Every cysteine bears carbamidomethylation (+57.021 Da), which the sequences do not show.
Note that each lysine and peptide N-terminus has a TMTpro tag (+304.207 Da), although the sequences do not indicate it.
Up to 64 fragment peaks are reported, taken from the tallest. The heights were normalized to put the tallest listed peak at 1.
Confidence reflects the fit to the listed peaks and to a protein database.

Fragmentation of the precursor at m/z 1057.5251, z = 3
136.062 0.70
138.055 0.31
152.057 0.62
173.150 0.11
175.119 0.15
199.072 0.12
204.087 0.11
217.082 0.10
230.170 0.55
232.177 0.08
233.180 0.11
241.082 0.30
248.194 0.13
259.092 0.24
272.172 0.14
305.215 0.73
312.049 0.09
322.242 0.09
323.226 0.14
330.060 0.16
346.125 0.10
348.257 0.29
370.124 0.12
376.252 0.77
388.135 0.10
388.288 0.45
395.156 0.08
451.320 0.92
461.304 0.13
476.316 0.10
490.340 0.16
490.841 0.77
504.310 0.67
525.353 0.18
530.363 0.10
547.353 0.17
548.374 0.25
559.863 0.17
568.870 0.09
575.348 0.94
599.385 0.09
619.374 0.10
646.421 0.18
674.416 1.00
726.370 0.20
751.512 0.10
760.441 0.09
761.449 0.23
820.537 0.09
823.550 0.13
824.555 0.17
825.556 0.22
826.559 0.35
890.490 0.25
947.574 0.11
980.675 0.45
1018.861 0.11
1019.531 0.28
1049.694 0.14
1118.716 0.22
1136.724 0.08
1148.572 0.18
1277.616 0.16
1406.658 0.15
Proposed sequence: AQAVSEEEEEEEGQSSS(+79.97)PKK
Confidence: 99%
Elemental formula: C111[13C]21H216N27[15N]6O53P
Matched intensity: 60%
Protein match: ATP-dependent RNA helicase DDX24 (Ddx24, Q9ESV0)
Location: 76-95
Organism: Mus musculus
Observed mass: 3169.553 Da
Peaks accounted for:
- b4, 674.416
- b3, 575.348
- y1, 451.320
- b1, 376.252
- y3++, 490.841
- cleaved tag, 305.215
- b2, 504.310
- y3, 980.675
- internal EE-H2O, 241.082
- a1, 348.257
- b7, 1019.531
- b6, 890.490
- internal EE, 259.092
- b5, 761.449
- a4, 646.421
- b8, 1148.572
- y4-H3PO4++, 525.353
- a3, 547.353
- b9, 1277.616
- b10, 1406.658
- y4-H3PO4, 1049.694
- internal EEE-H2O, 370.124
- internal SE-H2O, 199.072
- internal EEE, 388.135
- internal SE, 217.082
- a2, 476.316
- internal PK, 530.363
- internal SEE, 346.125
- y5-H3PO4++, 568.870
- y5-H3PO4, 1136.724

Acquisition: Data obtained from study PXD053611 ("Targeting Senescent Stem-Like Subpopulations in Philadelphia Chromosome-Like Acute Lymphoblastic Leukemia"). The material is from Mus musculus. Digestion of the proteins employed trypsin. Precursors were fragmented using HCD; instrument: Q Exactive HF.